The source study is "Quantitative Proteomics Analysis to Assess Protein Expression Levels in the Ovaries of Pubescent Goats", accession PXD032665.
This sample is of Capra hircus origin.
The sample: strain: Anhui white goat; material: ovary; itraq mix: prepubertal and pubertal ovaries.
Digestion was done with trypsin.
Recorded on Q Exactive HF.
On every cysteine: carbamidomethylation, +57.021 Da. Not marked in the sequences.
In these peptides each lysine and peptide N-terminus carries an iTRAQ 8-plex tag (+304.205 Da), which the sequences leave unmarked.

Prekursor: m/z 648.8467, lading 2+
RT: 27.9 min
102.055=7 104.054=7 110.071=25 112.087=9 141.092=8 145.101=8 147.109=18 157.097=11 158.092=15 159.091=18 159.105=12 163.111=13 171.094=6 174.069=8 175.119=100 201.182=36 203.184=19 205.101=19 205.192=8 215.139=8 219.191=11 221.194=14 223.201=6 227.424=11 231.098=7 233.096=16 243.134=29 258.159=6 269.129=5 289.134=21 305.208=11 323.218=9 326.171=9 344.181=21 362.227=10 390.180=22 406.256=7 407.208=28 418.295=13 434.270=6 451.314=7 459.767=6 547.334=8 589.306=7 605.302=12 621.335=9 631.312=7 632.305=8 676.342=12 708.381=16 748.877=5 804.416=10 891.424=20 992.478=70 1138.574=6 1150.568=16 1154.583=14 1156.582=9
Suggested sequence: TSQSWVER
Estimated probability: 98%
Could also be: -
Theoretical neutral mass: 1295.6777 Da | Error: +0.9 ppm | Explained intensity: 26% | Bond coverage: 5 of 7 | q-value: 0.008 | Organism: Capra hircus | Observed mass: 1295.679 Da | Order not shown by the fragments: W5-E7
Peak assignments:
102.06: immonium E
112.09: immonium R-NH3
158.09: y1-NH3
159.09: immonium W
175.12: y1
406.26: b1
589.31: y4
676.34: y5
708.38: b4
804.42: y6
891.42: y7